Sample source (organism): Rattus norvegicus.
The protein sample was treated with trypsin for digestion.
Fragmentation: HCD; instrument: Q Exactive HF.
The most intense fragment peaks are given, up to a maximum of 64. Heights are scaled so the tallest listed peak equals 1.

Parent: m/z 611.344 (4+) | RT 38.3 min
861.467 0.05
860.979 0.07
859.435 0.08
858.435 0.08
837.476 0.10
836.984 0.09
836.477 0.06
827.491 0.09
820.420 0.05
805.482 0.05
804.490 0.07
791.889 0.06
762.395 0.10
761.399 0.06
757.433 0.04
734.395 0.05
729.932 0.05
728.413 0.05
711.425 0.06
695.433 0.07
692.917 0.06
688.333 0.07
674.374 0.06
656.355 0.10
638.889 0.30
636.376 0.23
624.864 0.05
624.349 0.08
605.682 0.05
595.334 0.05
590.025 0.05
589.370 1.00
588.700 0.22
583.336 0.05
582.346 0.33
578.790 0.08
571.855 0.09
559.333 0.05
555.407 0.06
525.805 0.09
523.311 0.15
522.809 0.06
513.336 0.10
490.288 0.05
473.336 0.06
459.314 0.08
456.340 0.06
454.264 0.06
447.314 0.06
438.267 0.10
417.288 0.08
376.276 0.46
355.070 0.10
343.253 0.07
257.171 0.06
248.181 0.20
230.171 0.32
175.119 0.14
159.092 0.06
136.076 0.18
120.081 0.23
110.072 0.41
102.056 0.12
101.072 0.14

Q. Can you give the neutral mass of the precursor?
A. It is 2441.347 Da, since (m/z − 1.00728) × 4 gives that value.

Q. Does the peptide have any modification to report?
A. Yes, report a TMT 6/10/11-plex tag on the N-terminus, a TMT 6/10/11-plex tag on K1, oxidation on M14 and a TMT 6/10/11-plex tag on K15.

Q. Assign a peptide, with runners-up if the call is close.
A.
* (tmt)-K(tmt)YNDALIISEDAQM(ox)K(tmt) 0.99

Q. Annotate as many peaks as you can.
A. 376.276: y1; 523.311: y2; 490.288: b4²⁺; 525.805: b5²⁺; 582.346: b6²⁺; 638.889: b7²⁺; 695.433: b8²⁺; 860.979: b11²⁺; 459.314: y2-CH4SO; 820.420: y5-NH3; 729.932: b9-H2O²⁺; 101.072: imm Q; 102.056: imm E; 136.076: imm Y; 230.171: cleaved tag

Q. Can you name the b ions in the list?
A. b4, b5, b6, b7, b8 and b11.

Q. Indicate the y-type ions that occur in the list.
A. y1 and y2.

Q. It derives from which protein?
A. RNA helicase (Rig1, A0A8I6GKW7), residues 548 to 562; number of other genes with the same peptide: 1.